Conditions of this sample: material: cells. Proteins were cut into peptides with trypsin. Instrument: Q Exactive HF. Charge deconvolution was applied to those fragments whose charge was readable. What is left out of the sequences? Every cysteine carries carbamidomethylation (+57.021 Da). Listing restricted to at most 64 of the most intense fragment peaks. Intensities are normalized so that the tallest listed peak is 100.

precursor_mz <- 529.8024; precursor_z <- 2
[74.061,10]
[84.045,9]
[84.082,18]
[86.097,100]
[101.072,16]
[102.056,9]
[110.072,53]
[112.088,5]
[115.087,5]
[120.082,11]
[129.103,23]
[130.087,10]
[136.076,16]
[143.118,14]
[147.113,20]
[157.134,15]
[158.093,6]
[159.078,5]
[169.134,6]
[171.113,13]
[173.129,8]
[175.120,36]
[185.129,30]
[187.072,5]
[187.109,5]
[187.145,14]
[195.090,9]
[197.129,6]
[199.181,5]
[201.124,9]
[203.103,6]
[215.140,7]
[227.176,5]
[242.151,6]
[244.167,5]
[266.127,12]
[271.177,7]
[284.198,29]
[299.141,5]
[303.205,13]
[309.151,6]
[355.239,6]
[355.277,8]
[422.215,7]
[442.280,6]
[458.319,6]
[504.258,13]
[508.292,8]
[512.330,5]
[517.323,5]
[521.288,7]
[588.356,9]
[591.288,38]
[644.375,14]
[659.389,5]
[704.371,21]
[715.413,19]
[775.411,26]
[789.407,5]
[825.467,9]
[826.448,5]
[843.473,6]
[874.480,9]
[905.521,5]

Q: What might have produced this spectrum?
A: LAVAISGGSGAR [confident, 99%]

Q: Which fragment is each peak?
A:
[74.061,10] ?
[84.045,9] ?
[84.082,18] ?
[86.097,100] L/I immonium
[101.072,16] ?
[102.056,9] ?
[110.072,53] ?
[112.088,5] R-NH3 immonium
[115.087,5] ?
[120.082,11] ?
[129.103,23] ?
[130.087,10] ?
[136.076,16] ?
[143.118,14] AV-CO internal
[147.113,20] ?
[157.134,15] a2
[158.093,6] y1-NH3
[159.078,5] ?
[169.134,6] ?
[171.113,13] AV internal
[173.129,8] IS-CO internal
[175.120,36] y1
[185.129,30] b2
[187.072,5] ?
[187.109,5] ?
[187.145,14] ?
[195.090,9] ?
[197.129,6] ?
[199.181,5] ?
[201.124,9] IS internal
[203.103,6] ?
[215.140,7] ?
[227.176,5] ?
[242.151,6] AVA internal
[244.167,5] ?
[266.127,12] ?
[271.177,7] ?
[284.198,29] b3
[299.141,5] ?
[303.205,13] ?
[309.151,6] ?
[355.239,6] b4
[355.277,8] ?
[422.215,7] ?
[442.280,6] ?
[458.319,6] ?
[504.258,13] y6
[508.292,8] ?
[512.330,5] ?
[517.323,5] ?
[521.288,7] prec-NH3^2
[588.356,9] ?
[591.288,38] y7
[644.375,14] ?
[659.389,5] ?
[704.371,21] y8
[715.413,19] ?
[775.411,26] y9
[789.407,5] ?
[825.467,9] ?
[826.448,5] ?
[843.473,6] ?
[874.480,9] y10
[905.521,5] ?

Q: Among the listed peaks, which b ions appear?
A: b2, b3 and b4.